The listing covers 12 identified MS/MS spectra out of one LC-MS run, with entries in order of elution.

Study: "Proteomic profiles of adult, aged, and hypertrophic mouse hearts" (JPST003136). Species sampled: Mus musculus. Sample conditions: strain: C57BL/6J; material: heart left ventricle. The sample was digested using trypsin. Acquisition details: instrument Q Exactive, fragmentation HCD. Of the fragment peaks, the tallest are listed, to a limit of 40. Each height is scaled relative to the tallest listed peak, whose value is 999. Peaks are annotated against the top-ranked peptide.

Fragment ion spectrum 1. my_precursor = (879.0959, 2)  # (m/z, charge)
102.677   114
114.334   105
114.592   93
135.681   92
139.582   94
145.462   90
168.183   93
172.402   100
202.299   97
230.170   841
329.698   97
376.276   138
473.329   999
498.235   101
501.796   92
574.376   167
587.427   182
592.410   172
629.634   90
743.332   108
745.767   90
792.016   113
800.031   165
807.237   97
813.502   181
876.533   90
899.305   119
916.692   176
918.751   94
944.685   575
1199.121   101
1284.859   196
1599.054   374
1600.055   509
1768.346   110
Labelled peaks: 376.276 is y1 +K(+229.16), 473.329 is y2 +P, 574.376 is y3 +T, 813.502 is y6 +PAA, 587.427 is b1 +(+229.16)-K(+229.16), 944.685 is b2 +K(+229.16), 592.410 is b5^2 +PAA, 1284.859 is b6 +T, 916.692 is a2, 230.170 is intact tag
First choice: (+229.16)-K(+229.16)K(+229.16)PAATPK(+229.16) (confidence 0.98)

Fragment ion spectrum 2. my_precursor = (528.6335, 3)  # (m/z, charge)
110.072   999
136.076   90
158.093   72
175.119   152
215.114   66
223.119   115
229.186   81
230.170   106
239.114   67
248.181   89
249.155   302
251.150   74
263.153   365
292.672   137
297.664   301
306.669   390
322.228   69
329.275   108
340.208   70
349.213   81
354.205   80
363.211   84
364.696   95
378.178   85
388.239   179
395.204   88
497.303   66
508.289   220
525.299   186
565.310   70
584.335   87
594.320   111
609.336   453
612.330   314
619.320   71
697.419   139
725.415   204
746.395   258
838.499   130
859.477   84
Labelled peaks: 175.119 is y1 +R, 395.204 is y3 +YG, 508.289 is y4 +L, 609.336 is y5 +T, 746.395 is y6 +H, 859.477 is y7 +L, 388.239 is b2 +(+229.16)-TG, 525.299 is b3 +H, 263.153 is b3^2, 612.330 is b4 +S, 306.669 is b4^2, 725.415 is b5 +L, 363.211 is b5^2, 838.499 is b6 +L, 158.093 is y1-NH3, 215.114 is y2-NH3, 378.178 is y3-NH3, 364.696 is y6-H2O^2, 594.320 is b4-H2O, 297.664 is b4-H2O^2, 354.205 is b5-H2O^2, 497.303 is a3, 584.335 is a4, 697.419 is a5, 239.114 is int. HT, 251.150 is int. LH, 110.072 is imm H, 136.076 is imm Y, 230.170 is intact tag
First choice: (+229.16)-TGHSLLHTLYGR (confidence 0.99)

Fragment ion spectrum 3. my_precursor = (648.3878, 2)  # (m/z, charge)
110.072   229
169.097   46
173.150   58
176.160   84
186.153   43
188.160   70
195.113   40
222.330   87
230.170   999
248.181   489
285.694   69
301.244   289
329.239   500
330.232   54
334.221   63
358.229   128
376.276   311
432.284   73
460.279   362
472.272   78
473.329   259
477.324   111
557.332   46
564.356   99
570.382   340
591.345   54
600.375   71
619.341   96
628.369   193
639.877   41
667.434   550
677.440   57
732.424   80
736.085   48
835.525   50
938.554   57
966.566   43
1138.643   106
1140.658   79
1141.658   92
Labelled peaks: 376.276 is y1 +K(+229.16), 477.324 is y2 +T, 564.356 is y3 +S, 677.440 is y4 +L, 938.554 is y6 +NF, 358.229 is b1 +(+229.16)-Q, 472.272 is b2 +N, 619.341 is b3 +F, 732.424 is b4 +L, 330.232 is a1, 591.345 is a3, 639.877 is prec-NH3^2, 230.170 is intact tag
First choice: (+229.16)-QNFLSTK(+229.16) (confidence 0.99)
Looks chimeric with: (+229.16)-VMPAPPPK(+229.16) (2+), giving 460.279 is b2, 473.329 is y2, 557.332 is b3, 570.382 is y3, 628.369 is b4, 667.434 is y4, 835.525 is y6, 966.566 is y7

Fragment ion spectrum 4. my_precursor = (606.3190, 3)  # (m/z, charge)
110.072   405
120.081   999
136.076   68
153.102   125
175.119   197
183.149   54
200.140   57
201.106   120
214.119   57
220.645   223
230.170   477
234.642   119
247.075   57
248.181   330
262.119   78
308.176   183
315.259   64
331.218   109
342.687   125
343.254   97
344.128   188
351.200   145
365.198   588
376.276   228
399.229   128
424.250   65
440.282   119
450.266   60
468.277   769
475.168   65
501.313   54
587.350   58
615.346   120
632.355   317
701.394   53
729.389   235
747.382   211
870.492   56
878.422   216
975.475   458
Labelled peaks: 175.119 is y1 +R, 501.313 is y4 +VNL, 632.355 is y5 +M, 747.382 is y6 +D, 878.422 is y7 +M, 975.475 is y8 +P, 331.218 is b1 +(+229.16)-T, 468.277 is b2 +H, 234.642 is b2^2, 615.346 is b3 +F, 308.176 is b3^2, 729.389 is b4 +N, 365.198 is b4^2, 450.266 is b2-H2O, 440.282 is a2, 587.350 is a3, 701.394 is a4, 214.119 is int. VN, 247.075 is int. MD, 262.119 is int. FN, 344.128 is int. PMD, 475.168 is int. PMDM, 110.072 is imm H, 120.081 is imm F, 230.170 is intact tag
First choice: (+229.16)-THFNLPMDMVNLR (confidence 0.99)

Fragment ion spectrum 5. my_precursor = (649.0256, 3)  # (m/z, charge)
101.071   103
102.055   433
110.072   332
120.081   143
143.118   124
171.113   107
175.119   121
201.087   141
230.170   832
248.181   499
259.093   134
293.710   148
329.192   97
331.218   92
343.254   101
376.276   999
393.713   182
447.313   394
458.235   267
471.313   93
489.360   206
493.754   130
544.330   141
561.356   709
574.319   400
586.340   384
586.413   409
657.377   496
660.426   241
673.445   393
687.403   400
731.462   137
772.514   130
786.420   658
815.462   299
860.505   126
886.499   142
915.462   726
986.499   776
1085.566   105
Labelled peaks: 376.276 is y1 +K(+229.16), 447.313 is y2 +A, 561.356 is y3 +N, 660.426 is y4 +V, 731.462 is y5 +A, 860.505 is y6 +E, 343.254 is b1 +(+229.16)-L, 471.313 is b2 +Q, 586.340 is b3 +D, 657.377 is b4 +A, 786.420 is b5 +E, 915.462 is b6 +E, 986.499 is b7 +A, 1085.566 is b8 +V, 544.330 is y3-NH3, 143.118 is int. AV-CO, 171.113 is int. AV, 201.087 is int. AE, 259.093 is int. EE, 101.071 is imm Q, 102.055 is imm E, 230.170 is intact tag
First choice: (+229.16)-LQDAEEAVEAVNAK(+229.16) (confidence 0.99)

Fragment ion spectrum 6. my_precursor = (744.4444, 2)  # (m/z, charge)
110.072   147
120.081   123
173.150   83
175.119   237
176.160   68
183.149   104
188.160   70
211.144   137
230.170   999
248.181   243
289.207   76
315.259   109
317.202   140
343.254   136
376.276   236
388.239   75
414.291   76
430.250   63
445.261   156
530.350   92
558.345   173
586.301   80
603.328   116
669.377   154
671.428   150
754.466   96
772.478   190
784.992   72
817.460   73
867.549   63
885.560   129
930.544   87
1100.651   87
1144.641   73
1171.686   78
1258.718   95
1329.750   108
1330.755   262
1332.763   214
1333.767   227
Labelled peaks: 175.119 is y1 +R, 603.328 is y5, 817.460 is y7 +TL, 930.544 is y8 +L, 1100.651 is y10 +GI, 1171.686 is y11 +A, 317.202 is b1 +(+229.16)-S, 388.239 is b2 +A, 445.261 is b3 +G, 558.345 is b4 +I, 671.428 is b5 +L, 772.478 is b6 +T, 885.560 is b7 +L, 586.301 is y5-NH3, 754.466 is b6-H2O, 867.549 is b7-H2O, 289.207 is a1, 530.350 is a4, 230.170 is intact tag
First choice: (+229.16)-SAGILTLPIMSR (confidence 0.99)

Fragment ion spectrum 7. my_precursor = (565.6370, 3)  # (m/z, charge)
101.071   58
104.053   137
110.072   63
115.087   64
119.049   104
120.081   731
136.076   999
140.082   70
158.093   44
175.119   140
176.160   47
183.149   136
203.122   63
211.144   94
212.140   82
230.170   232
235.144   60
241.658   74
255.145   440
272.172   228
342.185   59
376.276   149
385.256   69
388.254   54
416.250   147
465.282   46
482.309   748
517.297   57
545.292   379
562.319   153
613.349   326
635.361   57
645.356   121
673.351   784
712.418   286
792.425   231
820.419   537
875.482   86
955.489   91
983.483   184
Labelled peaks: 175.119 is y1 +R, 272.172 is y2 +P, 385.256 is y3 +L, 482.309 is y4 +P, 241.658 is y4^2, 613.349 is y5 +M, 712.418 is y6 +V, 875.482 is y7 +Y, 416.250 is b1 +(+229.16)-W, 545.292 is b2 +E, 673.351 is b3 +Q, 820.419 is b4 +F, 983.483 is b5 +Y, 158.093 is y1-NH3, 255.145 is y2-NH3, 465.282 is y4-NH3, 388.254 is a1, 517.297 is a2, 645.356 is a3, 792.425 is a4, 955.489 is a5, 183.149 is int. PL-CO, 211.144 is int. PL, 342.185 is int. MPL, 101.071 is imm Q, 104.053 is imm M, 120.081 is imm F, 136.076 is imm Y, 230.170 is intact tag
First choice: (+229.16)-WEQFYVMPLPR (confidence 0.99)

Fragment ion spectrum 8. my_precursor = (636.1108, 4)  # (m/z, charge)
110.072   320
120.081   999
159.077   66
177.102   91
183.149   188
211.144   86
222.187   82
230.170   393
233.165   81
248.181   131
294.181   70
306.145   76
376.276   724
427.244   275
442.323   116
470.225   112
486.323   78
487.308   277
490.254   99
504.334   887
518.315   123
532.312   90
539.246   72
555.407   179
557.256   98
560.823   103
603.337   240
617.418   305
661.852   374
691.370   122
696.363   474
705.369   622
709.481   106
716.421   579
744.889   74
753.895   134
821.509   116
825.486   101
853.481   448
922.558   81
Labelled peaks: 376.276 is y1 +K(+229.16), 504.334 is y2 +Q, 617.418 is y3 +L, 821.509 is y5 +GF, 922.558 is y6 +T, 490.254 is b2 +(+229.16)-ME, 603.337 is b3 +L, 716.421 is b4 +L, 853.481 is b5 +H, 427.244 is b5^2, 532.312 is b7^2 +PL, 560.823 is b8^2 +G, 661.852 is b10^2 +SD, 705.369 is b11^2 +S, 753.895 is b12^2 +P, 486.323 is y2-H2O, 487.308 is y2-NH3, 696.363 is b11-H2O^2, 744.889 is b12-H2O^2, 825.486 is a5, 159.077 is int. TG, 183.149 is int. PL-CO, 211.144 is int. PL, 306.145 is int. TGF, 470.225 is int. PLGSD, 557.256 is int. PLGSDS, 110.072 is imm H, 120.081 is imm F, 230.170 is intact tag
First choice: (+229.16)-MELLHPLGSDSPITGFLQK(+229.16) (confidence 0.99)

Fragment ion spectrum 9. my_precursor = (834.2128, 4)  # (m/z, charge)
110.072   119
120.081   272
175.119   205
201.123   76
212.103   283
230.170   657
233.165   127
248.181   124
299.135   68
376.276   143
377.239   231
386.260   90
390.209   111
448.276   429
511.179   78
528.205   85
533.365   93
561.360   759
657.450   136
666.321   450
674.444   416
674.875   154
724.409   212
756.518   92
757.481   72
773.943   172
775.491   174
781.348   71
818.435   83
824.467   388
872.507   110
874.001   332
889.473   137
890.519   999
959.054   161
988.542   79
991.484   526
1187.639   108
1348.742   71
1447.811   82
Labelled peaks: 175.119 is y1 +R, 390.209 is y3 +TN, 666.321 is y5 +FE, 781.348 is y6 +D, 991.484 is y8 +PI, 1348.742 is y9 +K(+229.16), 674.875 is y9^2, 1447.811 is y10 +V, 724.409 is y10^2, 773.943 is y11^2 +V, 824.467 is y12^2 +T, 874.001 is y13^2 +V, 959.054 is y15^2 +GL, 377.239 is b1 +(+229.16)-F, 448.276 is b2 +A, 561.360 is b3 +I, 674.444 is b4 +L, 775.491 is b5 +T, 890.519 is b6 +D, 757.481 is b5-H2O, 872.507 is b6-H2O, 533.365 is a3, 201.123 is int. VT, 212.103 is int. PN, 299.135 is int. PNS, 528.205 is int. PNSND, 657.450 is int. TVVK(+229.16), 120.081 is imm F, 230.170 is intact tag
First choice: (+229.16)-FAILTDPNSNDGLVTVVK(+229.16)PIDFETNR (confidence 0.90)

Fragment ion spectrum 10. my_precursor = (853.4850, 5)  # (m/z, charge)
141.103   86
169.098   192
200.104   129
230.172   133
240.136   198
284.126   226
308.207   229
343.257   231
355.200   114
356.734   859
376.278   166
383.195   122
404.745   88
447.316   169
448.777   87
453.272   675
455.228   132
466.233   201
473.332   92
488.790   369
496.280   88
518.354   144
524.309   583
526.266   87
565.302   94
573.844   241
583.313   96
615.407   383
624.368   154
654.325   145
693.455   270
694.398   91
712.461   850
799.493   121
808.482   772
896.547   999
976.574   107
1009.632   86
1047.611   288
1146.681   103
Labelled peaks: 376.278 is y1 +K(+229.16), 447.316 is y2 +A, 518.354 is y3 +A, 615.407 is y4 +P, 308.207 is y4^2, 712.461 is y5 +P, 356.734 is y5^2, 799.493 is y6 +S, 896.547 is y7 +P, 448.777 is y7^2, 1009.632 is y8 +L, 343.257 is b1 +(+229.16)-L, 693.455 is b5, 808.482 is b6 +D, 976.574 is b8 +PA, 1047.611 is b9 +A, 1146.681 is b10 +V, 141.103 is int. PA-CO, 169.098 is int. PA, 200.104 is int. QA, 240.136 is int. PAA, 284.126 is int. DPA, 383.195 is int. VDPA, 455.228 is int. PASAQ, 466.233 is int. PPGVD, 496.280 is int. PEGVL, 526.266 is int. PASAQA, 583.313 is int. PEGVLS, 230.172 is intact tag
First choice: (+229.16)-LPPGVDPAAVTSALSPEGVLSIQATPASAQAQLPSPPAAK(+229.16) (confidence 0.90)

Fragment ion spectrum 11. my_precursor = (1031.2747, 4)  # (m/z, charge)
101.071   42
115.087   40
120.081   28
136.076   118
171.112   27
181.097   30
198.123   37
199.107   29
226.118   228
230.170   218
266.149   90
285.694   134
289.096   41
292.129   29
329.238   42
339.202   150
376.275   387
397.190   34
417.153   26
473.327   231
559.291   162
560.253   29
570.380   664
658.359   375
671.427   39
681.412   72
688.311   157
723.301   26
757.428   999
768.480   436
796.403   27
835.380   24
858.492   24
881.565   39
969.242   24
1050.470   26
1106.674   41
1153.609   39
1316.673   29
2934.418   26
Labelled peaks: 376.275 is y1 +K(+229.16), 473.327 is y2 +P, 570.380 is y3 +P, 285.694 is y3^2, 671.427 is y4 +T, 768.480 is y5 +P, 881.565 is y6 +L, 1106.674 is y8 +PQ, 559.291 is b3 +(+229.16)-AEE, 658.359 is b4 +V, 757.428 is b5 +V, 1153.609 is b9, 1316.673 is b10 +Y, 171.112 is int. GL, 181.097 is int. PT-H2O, 198.123 is int. PQ-CO, 199.107 is int. PT, 226.118 is int. PQ, 266.149 is int. PPA, 289.096 is int. C(+57.02)Q, 292.129 is int. YQ, 339.202 is int. PQL, 397.190 is int. PPAM, 417.153 is int. C(+57.02)QQ, 560.253 is int. PPAMY, 688.311 is int. PPAMYQ, 101.071 is imm Q, 120.081 is imm F, 136.076 is imm Y, 230.170 is intact tag
First choice: (+229.16)-AEEVVPPAMYQFSQYVC(+57.02)QQTGLEMPQLPTPPK(+229.16) (confidence 0.90)

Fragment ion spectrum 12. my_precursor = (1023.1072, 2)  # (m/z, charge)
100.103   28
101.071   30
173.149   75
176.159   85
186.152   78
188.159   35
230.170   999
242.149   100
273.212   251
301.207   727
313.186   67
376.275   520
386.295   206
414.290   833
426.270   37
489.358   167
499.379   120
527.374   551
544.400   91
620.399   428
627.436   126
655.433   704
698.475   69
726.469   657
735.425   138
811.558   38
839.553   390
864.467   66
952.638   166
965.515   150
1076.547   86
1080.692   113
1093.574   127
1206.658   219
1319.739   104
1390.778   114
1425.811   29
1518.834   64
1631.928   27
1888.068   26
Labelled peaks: 376.275 is y1 +K(+229.16), 489.358 is y2 +L, 620.399 is y3 +M, 735.425 is y4 +D, 864.467 is y5 +E, 965.515 is y6 +T, 1093.574 is y7 +Q, 1206.658 is y8 +L, 1319.739 is y9 +I, 1390.778 is y10 +A, 1518.834 is y11 +Q, 1631.928 is y12 +L, 301.207 is b1 +(+229.16)-A, 414.290 is b2 +L, 527.374 is b3 +L, 655.433 is b4 +Q, 726.469 is b5 +A, 839.553 is b6 +I, 952.638 is b7 +L, 1080.692 is b8 +Q, 1425.811 is b11 +TED, 1076.547 is y7-NH3, 273.212 is a1, 386.295 is a2, 499.379 is a3, 627.436 is a4, 698.475 is a5, 811.558 is a6, 242.149 is int. LQ, 313.186 is int. LQA, 426.270 is int. LLQA, 101.071 is imm Q, 230.170 is intact tag
First choice: (+229.16)-ALLQAILQTEDMLK(+229.16) (confidence 0.99)